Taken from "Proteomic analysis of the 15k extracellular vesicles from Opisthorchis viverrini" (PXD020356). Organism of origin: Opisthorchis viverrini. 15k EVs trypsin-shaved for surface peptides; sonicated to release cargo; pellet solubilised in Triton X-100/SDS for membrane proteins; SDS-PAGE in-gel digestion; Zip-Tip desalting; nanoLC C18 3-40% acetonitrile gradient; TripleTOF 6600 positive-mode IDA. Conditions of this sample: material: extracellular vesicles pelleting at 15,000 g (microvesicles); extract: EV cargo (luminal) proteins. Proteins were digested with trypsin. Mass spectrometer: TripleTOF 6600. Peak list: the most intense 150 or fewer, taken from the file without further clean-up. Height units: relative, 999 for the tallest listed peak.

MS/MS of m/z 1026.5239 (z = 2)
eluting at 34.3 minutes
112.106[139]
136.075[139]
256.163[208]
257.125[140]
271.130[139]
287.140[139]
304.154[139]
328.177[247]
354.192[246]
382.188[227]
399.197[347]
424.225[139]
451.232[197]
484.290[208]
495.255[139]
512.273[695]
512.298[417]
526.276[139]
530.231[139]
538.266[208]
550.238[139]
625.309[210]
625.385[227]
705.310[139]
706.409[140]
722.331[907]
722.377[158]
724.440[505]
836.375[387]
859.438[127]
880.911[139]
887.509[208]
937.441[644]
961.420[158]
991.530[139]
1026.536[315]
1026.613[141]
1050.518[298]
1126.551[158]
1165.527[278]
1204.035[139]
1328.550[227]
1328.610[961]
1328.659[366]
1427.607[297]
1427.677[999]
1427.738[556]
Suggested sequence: GAQAAIIVYDITNPSSFER
Reliability: 0.99
PTMs: none; Elemental formula: C91H142N24O30; Calculated monoisotopic mass: 2051.0324 Da; Precursor error: +0.4 ppm; Intensity explained: 55%; Precursor neutral mass: 2051.033 Da
Interpreted peaks: 451.232 y3 | 538.266 y4 | 836.375 y7 | 937.441 y8 | 1050.518 y9 | 1165.527 y10 | 1328.610 y11 | 1427.677 y12 | 257.125 b3 | 399.197 b5 | 512.273 b6 | 724.440 b8 | 887.509 b9 | 1427.738 b14 | 287.140 y2-17 | 705.310 y6-17 | 495.255 b6-17 | 484.290 a6 | 256.163 int. AAI | 136.075 Imm-Y